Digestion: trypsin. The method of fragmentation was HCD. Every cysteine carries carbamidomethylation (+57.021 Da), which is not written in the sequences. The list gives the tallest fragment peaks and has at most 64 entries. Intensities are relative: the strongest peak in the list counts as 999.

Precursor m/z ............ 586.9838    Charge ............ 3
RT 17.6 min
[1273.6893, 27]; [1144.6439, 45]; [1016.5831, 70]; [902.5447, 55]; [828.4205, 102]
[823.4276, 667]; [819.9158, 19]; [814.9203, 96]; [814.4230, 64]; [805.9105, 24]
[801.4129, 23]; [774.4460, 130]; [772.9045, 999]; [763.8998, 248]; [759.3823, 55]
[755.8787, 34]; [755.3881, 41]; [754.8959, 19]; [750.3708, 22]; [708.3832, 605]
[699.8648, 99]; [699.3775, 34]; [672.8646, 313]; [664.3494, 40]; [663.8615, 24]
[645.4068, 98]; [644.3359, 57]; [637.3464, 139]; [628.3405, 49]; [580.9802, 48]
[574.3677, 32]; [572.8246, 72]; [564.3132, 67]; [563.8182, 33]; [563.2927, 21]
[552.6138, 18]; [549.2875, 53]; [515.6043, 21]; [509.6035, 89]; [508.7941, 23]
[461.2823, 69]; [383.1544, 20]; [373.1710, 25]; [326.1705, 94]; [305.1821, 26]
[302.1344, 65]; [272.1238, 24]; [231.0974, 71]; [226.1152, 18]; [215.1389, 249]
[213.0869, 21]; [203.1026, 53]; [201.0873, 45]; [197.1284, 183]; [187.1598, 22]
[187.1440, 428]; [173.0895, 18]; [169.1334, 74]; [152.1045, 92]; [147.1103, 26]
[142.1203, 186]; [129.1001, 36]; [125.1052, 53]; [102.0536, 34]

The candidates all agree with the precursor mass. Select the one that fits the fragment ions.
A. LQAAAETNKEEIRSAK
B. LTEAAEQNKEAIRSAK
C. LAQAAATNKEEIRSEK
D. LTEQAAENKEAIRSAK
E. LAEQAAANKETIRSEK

Choose B, LTEAAEQNKEAIRSAK. For the b and y ions, the match counts are 5 for A, 18 for B, 2 for C, 13 for D and 2 for E.

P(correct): 0.99
Assigned peaks:
y14²⁺	772.9045
y15²⁺	823.4276
y13²⁺	708.3832
a2	187.1440
y12²⁺	672.8646
b2	215.1389
y14-H2O²⁺	763.8998
b2-H2O	197.1284
y11²⁺	637.3464
y7	774.4460
y13-NH3²⁺	699.8648
y6	645.4068
y15-NH3²⁺	814.9203
b3-H2O	326.1705
y10²⁺	572.8246
internal TE	231.0974
y9	1016.5831
y4	461.2823
y10-NH3²⁺	564.3132
internal TEA	302.1344
y15-H2O²⁺	814.4230
y8	902.5447
y15³⁺	549.2875
internal TE-CO	203.1026
y11-H2O²⁺	628.3405
precursor-H2O³⁺	580.9802
internal EA	201.0873
y10	1144.6439
y12-NH3²⁺	664.3494
y13-H2O²⁺	699.3775
immonium E	102.0536
y10-H2O²⁺	563.8182
y5	574.3677
y11	1273.6893
y3	305.1821
y1	147.1103
internal TEAA	373.1710
y12-H2O²⁺	663.8615
internal EAA	272.1238
y9²⁺	508.7941
y14³⁺	515.6043
internal TE-H2O	213.0869